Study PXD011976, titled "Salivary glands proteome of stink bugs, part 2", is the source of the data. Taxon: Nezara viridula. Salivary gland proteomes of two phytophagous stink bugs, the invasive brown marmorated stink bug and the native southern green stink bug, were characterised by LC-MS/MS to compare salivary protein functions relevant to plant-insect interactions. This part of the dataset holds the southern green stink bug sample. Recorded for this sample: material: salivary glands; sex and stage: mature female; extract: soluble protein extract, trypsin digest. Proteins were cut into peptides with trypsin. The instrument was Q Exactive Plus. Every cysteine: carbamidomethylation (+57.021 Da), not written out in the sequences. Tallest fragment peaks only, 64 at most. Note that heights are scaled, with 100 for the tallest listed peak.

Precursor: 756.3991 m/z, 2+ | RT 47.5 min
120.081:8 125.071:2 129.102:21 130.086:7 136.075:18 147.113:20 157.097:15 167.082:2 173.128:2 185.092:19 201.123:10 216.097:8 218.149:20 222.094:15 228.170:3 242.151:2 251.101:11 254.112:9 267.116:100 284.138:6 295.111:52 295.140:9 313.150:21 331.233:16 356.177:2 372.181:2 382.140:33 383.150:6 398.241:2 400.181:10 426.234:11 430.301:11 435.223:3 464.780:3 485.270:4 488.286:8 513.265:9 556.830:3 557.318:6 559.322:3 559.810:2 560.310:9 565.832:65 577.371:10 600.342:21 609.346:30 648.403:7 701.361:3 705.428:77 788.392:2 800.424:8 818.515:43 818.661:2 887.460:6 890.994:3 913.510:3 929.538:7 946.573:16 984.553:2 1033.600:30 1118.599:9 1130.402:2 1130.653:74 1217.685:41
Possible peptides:
1. MYSPSQIGAFVLAK | high, 99%
Modified residues: none
Formula: C70H110N16O19S
Calculated monoisotopic mass: 1510.7854 Da
Precursor error: -1.1 ppm
Backbone bonds with an ion: 12 of 13
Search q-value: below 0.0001
Taxon: Nezara viridula
Measured neutral mass: 1510.784 Da
Residues whose order the peaks leave open: M1-Y2
Ion assignments: {"120.081": "imm(F)", "129.102": "y1-H2O+", "130.086": "y1-NH3+", "136.075": "imm(Y)", "147.113": "y1+", "157.097": "int SP-CO", "167.082": "int SP-H2O", "185.092": "int SP", "201.123": "y2-NH3+", "216.097": "int SQ", "218.149": "y2+", "242.151": "int QI", "251.101": "int YS", "267.116": "a2+", "295.111": "b2+", "295.140": "int PSQ-H2O", "313.150": "int PSQ", "331.233": "y3+", "382.140": "b3+", "400.181": "int SPSQ", "426.234": "int PSQI", "430.301": "y4+", "556.830": "y11-H2O++", "557.318": "y11-NH3++", "565.832": "y11++", "577.371": "y5+", "600.342": "y12-H2O++", "609.346": "y12++", "648.403": "y6+", "705.428": "y7+", "818.515": "y8+", "929.538": "y9-NH3+", "946.573": "y9+", "1033.600": "y10+", "1130.653": "y11+", "1217.685": "y12+"}